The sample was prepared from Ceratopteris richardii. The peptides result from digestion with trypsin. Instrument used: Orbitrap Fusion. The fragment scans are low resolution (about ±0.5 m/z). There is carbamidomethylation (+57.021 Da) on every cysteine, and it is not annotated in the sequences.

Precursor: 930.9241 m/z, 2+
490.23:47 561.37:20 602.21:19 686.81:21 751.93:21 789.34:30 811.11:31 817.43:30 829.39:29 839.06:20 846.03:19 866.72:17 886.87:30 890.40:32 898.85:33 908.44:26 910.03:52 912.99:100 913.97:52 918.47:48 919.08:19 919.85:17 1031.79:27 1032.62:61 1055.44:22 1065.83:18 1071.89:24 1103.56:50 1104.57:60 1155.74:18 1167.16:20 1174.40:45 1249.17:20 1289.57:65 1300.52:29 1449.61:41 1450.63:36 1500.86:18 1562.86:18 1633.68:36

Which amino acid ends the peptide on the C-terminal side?
R, that is, arginine.

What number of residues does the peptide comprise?
Length: 17 residues.

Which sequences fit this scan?
VQALCDAANEDLAEGER
Certainty: almost certain, 99%
Also possible: none found

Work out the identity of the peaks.
490.23 → y4
561.37 → y5
789.34 → y7
918.47 → y8
1032.62 → y9
1103.56 → y10
1174.40 → y11
1289.57 → y12
1449.61 → y13
1562.86 → y14
1633.68 → y15
817.43 → y15²⁺
829.39 → b8
1300.52 → b12
1500.86 → b14
1055.44 → b10-NH3
1450.63 → y13 isotope

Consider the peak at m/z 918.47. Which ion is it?
The m/z 918.47 peak is y8, meaning the last 8 residues (EDLAEGER), charge 1+.

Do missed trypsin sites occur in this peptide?
The peptide contains none.